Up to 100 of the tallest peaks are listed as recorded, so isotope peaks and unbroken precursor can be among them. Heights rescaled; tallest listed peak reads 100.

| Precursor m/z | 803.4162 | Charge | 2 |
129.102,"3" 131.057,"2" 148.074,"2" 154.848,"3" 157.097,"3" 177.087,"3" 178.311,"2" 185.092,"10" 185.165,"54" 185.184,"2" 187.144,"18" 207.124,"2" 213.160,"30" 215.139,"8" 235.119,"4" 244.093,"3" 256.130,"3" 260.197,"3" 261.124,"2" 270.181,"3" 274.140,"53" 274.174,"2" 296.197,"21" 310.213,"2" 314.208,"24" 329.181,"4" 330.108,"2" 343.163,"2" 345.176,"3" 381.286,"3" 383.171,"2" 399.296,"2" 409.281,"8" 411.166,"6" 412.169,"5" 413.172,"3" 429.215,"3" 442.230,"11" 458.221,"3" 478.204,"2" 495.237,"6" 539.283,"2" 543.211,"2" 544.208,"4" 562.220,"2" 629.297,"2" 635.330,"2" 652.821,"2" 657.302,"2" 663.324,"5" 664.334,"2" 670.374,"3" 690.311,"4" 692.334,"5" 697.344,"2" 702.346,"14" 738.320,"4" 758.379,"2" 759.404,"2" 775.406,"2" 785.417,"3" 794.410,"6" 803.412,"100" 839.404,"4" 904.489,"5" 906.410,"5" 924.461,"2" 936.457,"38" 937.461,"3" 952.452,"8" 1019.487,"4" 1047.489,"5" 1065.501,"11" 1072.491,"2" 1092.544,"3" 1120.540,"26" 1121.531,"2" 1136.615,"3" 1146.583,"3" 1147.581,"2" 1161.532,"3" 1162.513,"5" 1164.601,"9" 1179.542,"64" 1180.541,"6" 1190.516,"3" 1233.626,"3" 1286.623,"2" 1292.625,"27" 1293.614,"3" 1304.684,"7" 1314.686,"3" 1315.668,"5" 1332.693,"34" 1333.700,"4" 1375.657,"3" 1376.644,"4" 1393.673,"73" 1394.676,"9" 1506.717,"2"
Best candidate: VITINEPHPYPAPSA 0.99
Theoretical neutral mass: 1604.8199 Da | Error: -1.3 ppm | Explained intensity: 82% | Cleavages seen: 11 of 14 | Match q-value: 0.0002 | Neutral mass: 1604.818 Da | Order not fixed by the main ion series: V1-I2, P9-Y10, S14-A15
Interpreted peaks: 177.087 [y2], 274.140 [y3], 345.176 [y4], 442.230 [y5], 702.346 [y7], 839.404 [y8], 936.457 [y9], 1065.501 [y10], 1179.542 [y11], 1292.625 [y12], 1393.673 [y13], 697.344 [y13++], 213.160 [b2], 314.208 [b3], 670.374 [b6], 904.489 [b8], 1164.601 [b10], 1332.693 [b12], 256.130 [y3-H2O], 1047.489 [y10-H2O], 1161.532 [y11-H2O], 1162.513 [y11-NH3], 1375.657 [y13-H2O], 1376.644 [y13-NH3], 296.197 [b3-H2O], 409.281 [b4-H2O], 1146.583 [b10-H2O], 1314.686 [b12-H2O], 1315.668 [b12-NH3], 185.165 [a2], 1136.615 [a10], 794.410 [precursor-H2O++], 803.412 [precursor++], 157.097 [internal-PS-CO], 185.092 [internal-PS], 187.144 [internal-IT-CO], 207.124 [internal-PH-CO], 215.139 [internal-IT], 235.119 [internal-PH], 244.093 [internal-NE], 261.124 [internal-PY], 329.181 [internal-TIN], 429.215 [internal-PYPA], 458.221 [internal-TINE], 478.204 [internal-NEPH], 495.237 [internal-PHPY], 663.324 [internal-PHPYPA], 937.461 [y9 13C], 1147.581 [b10-H2O 13C], 1180.541 [y11 13C], 1333.700 [b12 13C], 1394.676 [y13 13C]

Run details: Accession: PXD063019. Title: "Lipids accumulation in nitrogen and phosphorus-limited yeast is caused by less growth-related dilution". The study's record names Yarrowia lipolytica and Rhodotorula toruloides. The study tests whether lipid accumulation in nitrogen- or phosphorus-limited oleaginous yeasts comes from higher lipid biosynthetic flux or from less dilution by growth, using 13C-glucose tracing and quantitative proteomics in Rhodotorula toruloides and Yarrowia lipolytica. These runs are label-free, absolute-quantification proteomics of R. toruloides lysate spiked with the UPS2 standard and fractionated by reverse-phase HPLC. Experimental condition: strain: IFO0880; material: cells; method: label-free data-dependent acquisition, Orbitrap Fusion Lumos. Enzymatic digestion was performed using trypsin. Fragmentation mode: HCD.